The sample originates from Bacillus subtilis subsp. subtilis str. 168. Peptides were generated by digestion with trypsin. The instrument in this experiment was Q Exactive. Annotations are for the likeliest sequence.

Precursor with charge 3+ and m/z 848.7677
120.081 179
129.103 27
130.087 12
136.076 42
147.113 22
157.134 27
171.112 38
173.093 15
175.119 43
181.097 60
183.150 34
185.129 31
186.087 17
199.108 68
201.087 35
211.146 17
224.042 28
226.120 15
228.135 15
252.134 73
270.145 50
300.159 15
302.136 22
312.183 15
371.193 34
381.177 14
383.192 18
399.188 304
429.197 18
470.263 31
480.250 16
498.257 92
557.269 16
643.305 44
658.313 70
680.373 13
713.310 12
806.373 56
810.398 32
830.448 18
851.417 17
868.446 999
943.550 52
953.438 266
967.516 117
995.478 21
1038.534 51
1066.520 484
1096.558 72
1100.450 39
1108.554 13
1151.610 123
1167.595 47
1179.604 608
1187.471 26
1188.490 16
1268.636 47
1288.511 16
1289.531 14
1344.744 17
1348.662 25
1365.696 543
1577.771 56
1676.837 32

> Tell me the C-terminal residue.
Arginine, symbol R.

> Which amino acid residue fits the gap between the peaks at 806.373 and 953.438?
The difference is 147.065, which corresponds to phenylalanine (F), residue mass 147.068.

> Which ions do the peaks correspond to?
175.119: y1
658.313: y5
868.446: y7
967.516: y8
1096.558: y9
1167.595: y10
1268.636: y11
1365.696: y12
643.305: b5
806.373: b6
953.438: b7
1066.520: b8
1179.604: b9
851.417: y7-NH3
1348.662: y12-NH3
1108.554: b19-NH3++
1038.534: a8
1151.610: a9
171.112: internal PT-CO
173.093: internal TA
181.097: internal PT-H2O
183.150: internal IP-CO
199.108: internal PT
201.087: internal AE
211.146: internal IP
252.134: internal PTA-H2O
270.145: internal PTA
302.136: internal TAE
399.188: internal PTAE
498.257: internal PTAEV
120.081: Imm-F
136.076: Imm-Y

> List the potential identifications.
IREEDYFLIPTAEVPITNMHR - 99%

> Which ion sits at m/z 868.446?
m/z 868.446 is y7: the last 7 residues (PITNMHR), charge 1+.

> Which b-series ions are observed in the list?
b5, b6, b7, b8 and b9.